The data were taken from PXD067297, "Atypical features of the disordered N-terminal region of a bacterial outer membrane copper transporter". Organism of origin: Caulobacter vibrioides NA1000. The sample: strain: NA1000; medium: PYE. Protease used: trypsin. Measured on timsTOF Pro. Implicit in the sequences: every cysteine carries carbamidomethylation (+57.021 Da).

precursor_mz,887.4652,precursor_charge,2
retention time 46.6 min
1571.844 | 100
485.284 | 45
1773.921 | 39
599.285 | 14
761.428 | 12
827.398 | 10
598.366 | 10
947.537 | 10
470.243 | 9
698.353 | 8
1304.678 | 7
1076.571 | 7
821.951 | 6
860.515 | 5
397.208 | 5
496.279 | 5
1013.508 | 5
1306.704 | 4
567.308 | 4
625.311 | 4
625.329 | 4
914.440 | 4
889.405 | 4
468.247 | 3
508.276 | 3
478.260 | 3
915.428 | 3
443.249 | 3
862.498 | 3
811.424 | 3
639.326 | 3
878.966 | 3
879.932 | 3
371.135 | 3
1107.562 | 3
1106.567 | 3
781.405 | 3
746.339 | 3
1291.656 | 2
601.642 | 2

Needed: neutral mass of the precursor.
1772.916 Da; that is (m/z − 1.00728) times 2.

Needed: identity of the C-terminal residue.
Arginine [R].

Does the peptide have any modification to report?
No modification to report.

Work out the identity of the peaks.
485.284 -> y5, 598.366 -> y6 +I, 761.428 -> y7 +Y, 860.515 -> y8 +V, 947.537 -> y9 +S, 1076.571 -> y10 +E, 1304.678 -> y12 +EV, 1571.844 -> y15 +PGI, 821.951 -> y16++ +A, 470.243 -> b5, 599.285 -> b6 +E, 698.353 -> b7 +V, 827.398 -> b8 +E, 914.440 -> b9 +S, 1013.508 -> b10 +V, 878.966 -> p-NH3++, 1773.921 -> p, 397.208 -> int. PGIE, 496.279 -> int. PGIEV

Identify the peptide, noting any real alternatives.
MAPGIEVESVYIPGVGR
Match confidence: very strong, 99%

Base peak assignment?
The peak at m/z 1571.844 is y15: the last 15 residues (PGIEVESVYIPGVGR), charge 1+.